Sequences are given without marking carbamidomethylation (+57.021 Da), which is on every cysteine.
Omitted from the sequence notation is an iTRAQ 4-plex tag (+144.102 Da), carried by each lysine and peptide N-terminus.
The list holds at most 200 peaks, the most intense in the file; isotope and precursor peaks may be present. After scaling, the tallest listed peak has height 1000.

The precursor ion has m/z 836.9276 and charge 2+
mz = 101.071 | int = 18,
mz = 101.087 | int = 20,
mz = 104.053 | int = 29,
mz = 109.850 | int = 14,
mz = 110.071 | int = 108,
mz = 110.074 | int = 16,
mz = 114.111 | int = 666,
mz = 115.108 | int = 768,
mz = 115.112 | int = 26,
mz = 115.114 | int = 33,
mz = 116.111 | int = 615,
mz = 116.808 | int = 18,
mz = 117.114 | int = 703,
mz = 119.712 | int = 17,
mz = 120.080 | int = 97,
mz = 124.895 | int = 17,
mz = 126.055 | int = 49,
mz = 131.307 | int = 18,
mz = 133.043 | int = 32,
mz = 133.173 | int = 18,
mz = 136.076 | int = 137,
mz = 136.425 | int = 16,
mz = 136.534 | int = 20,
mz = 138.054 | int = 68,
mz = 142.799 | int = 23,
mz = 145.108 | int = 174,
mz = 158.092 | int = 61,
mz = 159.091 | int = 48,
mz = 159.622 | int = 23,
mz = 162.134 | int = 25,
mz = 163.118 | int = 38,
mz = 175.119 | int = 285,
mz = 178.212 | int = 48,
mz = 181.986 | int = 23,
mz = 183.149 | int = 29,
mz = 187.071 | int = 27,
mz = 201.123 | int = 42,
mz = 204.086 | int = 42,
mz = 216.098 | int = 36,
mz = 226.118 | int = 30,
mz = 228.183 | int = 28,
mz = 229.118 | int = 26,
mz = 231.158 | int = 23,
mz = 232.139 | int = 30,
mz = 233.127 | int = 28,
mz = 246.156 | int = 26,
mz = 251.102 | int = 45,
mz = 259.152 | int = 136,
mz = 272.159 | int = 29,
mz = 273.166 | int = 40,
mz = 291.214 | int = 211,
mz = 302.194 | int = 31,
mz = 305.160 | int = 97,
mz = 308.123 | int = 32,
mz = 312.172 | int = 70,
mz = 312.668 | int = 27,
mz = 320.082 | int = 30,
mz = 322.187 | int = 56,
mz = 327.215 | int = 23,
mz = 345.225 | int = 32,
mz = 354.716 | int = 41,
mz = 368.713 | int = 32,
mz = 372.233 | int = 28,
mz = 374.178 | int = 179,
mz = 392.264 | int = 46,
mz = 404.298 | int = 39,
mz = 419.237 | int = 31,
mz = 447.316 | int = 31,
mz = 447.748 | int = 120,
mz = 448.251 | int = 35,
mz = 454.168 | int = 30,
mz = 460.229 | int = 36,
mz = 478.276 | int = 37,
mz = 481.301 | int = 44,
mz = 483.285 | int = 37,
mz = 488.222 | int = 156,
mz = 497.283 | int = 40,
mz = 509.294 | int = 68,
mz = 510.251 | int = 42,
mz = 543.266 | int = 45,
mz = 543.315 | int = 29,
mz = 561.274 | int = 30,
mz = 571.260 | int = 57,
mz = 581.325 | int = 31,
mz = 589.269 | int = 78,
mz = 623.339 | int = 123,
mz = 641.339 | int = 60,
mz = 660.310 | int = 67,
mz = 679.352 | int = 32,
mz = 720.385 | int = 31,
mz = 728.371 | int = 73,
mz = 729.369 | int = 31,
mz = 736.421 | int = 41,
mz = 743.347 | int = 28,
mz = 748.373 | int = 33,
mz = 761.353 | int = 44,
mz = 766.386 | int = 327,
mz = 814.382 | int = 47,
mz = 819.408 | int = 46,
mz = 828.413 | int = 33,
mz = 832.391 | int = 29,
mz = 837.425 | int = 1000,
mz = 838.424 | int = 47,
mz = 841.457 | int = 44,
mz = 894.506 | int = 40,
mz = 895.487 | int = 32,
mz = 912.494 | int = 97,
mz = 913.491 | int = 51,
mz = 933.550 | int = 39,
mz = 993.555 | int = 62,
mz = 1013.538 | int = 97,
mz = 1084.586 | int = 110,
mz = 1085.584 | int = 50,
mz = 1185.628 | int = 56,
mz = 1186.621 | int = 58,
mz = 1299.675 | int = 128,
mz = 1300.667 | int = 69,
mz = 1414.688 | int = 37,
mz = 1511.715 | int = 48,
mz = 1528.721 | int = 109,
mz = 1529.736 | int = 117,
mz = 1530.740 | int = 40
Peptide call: NDNTATALSYGVFR
Reliability: 99%
Modifications: only the fixed ones | Calculated monoisotopic mass: 1671.8338 Da | Share of listed intensity explained: 58% | Cleavages seen: 12 of 13 | From protein: Hypoxia up-regulated protein 1 (Hyou1, Q9JKR6) | Location: 204-217 | Protein's organism: Mus musculus | Precursor neutral mass: 1671.841 Da | Termini: one end was not made by the enzyme | Residues the ladder does not order: G11-V12
Peak identities: tag reporter = 115.108, tag reporter = 117.114, tag reporter = 114.111, tag reporter = 116.111, y1+ = 175.119, b2+ = 374.178, tag ion = 145.108, b3+ = 488.222, imm. Y = 136.076, b1+ = 259.152, y12+ = 1299.675, y8-H2O++ = 447.748, y10+ = 1084.586, y9+ = 1013.538, y8+ = 912.494, imm. F = 120.080, y2-NH3+ = 305.160, b4+ = 589.269, y6+ = 728.371, b5+ = 660.310, y1-NH3+ = 158.092, y5+ = 641.339, y11+ isotope = 1186.621, b4-H2O+ = 571.260, y11+ = 1185.628, y2+ = 322.187, y8+ isotope = 913.491, y10+ isotope = 1085.584, b7-H2O+ = 814.382, int(SY) = 251.102, b6+ = 761.353, y7+ = 841.457, int(LS) = 201.123, y13+ = 1414.688, y4+ = 478.276, int(NT) = 216.098, a3+ = 460.229, y8-H2O++ isotope = 448.251, tag reporter = 115.114, prec-NH3++ = 828.413, int(SYG) = 308.123, y6+ isotope = 729.369, a4+ = 561.274, b7+ = 832.391, int(ALS) = 272.159, b6-H2O+ = 743.347, tag reporter = 115.112, a1+ = 231.158

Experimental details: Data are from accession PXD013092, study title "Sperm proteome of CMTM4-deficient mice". Species of origin: Mus musculus. Sample details: material: sperm; itraq mix: Cmtm4 knockout and wild type. Protein cleavage by trypsin. Which instrument? Q Exactive.